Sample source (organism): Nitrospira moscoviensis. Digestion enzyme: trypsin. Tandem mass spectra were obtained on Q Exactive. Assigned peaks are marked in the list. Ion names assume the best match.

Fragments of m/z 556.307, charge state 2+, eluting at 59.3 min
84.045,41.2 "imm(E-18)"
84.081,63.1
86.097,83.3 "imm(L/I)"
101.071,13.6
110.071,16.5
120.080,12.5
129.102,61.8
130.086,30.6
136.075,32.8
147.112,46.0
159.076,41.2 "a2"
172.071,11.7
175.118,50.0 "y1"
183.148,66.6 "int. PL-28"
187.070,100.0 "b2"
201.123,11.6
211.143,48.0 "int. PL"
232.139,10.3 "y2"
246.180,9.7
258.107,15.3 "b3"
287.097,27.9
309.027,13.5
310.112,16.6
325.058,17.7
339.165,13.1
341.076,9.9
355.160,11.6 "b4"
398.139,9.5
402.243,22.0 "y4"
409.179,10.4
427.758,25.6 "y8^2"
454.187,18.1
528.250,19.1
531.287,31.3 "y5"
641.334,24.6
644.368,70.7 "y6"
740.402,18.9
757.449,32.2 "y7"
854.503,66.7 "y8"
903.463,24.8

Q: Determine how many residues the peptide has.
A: Peptide length = 11 residues.

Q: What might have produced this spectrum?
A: DAAPLLEAVGR [almost certain, 99%]

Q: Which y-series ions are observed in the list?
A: y1, y2, y4, y5, y6, y7 and y8.

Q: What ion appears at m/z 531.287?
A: The ion at m/z 531.287 is y5, corresponding to the last 5 residues (EAVGR), charge 1+.

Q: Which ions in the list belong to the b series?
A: b2, b3 and b4.

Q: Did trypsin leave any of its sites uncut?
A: Count: 0.